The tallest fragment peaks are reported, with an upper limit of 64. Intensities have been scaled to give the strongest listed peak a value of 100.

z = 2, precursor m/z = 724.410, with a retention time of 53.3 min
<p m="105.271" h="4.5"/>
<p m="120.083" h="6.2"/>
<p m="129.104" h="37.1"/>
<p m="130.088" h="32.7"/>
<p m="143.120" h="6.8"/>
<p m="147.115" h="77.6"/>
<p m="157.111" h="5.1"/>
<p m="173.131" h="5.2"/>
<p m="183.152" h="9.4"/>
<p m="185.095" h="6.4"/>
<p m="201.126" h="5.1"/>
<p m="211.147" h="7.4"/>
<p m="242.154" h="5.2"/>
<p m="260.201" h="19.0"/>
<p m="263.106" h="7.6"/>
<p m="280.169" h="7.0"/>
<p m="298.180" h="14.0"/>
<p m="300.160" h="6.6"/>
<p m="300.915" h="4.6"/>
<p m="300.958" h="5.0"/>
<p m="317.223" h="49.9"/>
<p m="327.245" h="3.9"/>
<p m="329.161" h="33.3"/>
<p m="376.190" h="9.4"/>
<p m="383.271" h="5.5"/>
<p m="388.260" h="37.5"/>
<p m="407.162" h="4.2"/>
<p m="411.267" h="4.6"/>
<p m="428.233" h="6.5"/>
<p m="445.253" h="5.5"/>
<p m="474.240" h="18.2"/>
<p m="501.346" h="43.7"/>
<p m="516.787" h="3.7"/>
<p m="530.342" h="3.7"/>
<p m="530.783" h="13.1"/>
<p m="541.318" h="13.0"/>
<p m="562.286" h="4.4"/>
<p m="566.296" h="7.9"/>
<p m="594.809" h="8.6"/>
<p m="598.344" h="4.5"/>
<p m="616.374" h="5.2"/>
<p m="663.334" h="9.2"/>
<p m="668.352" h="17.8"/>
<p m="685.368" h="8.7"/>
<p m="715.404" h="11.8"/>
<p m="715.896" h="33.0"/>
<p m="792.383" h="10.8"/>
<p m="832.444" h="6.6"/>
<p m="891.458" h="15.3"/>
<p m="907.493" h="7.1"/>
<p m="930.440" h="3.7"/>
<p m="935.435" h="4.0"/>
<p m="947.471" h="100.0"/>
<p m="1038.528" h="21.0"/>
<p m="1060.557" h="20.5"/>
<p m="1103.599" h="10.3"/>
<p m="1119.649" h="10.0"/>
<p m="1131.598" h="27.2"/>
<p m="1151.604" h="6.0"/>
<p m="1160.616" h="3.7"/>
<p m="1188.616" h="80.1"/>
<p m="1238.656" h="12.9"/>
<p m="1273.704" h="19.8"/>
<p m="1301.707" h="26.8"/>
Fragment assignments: 947.471 b9, 1188.616 b12, 147.115 y1, 317.223 y3, 501.346 y5, 388.260 y4, 129.104 y1-H2O, 329.161 b3, 715.896 prec-NH3^2, 130.088 y1-NH3, 1131.598 b11, 1301.707 b13, 1060.557 b10, 1273.704 y13-H2O, 260.201 y2, 474.240 b9^2, 668.352 b7-NH3, 530.783 b10^2, 541.318 b5, 715.404 prec-H2O^2, 1103.599 a11, 1119.649 y11, 685.368 b7, 594.809 b12^2, 566.296 b11^2, 263.106 internal-FD, 907.493 y9, 832.444 b8, 300.160 internal-DIA, 428.233 b4, 120.083 immonium F, 445.253 y9-H2O^2, 242.154 internal-IAG, 616.374 y6, 598.344 b6, 407.162 internal-GSFD, 930.440 b9-NH3, 1160.616 a12
Peptide matches:
- RGDVLGSFDIAGIK - 0.99
Modified residues: none | Matched intensity: 81% | Backbone bonds with an ion: 11 of 13 | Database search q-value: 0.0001 | Neutral mass: 1446.805 Da | Order not shown by the fragments: R1-D3
Looks chimeric with: LPSLFVETSVNDK (2+, m/z 724.90): 211.147 b2, 298.180 b3, 376.190 y3, 411.267 b4, 792.383 y7, 891.458 y8, 1038.528 y9, 1151.604 y10

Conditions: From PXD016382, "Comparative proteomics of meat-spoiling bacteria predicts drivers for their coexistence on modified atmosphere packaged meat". Enzyme used for proteolysis: trypsin. Instrument: Q Exactive HF-X, HCD.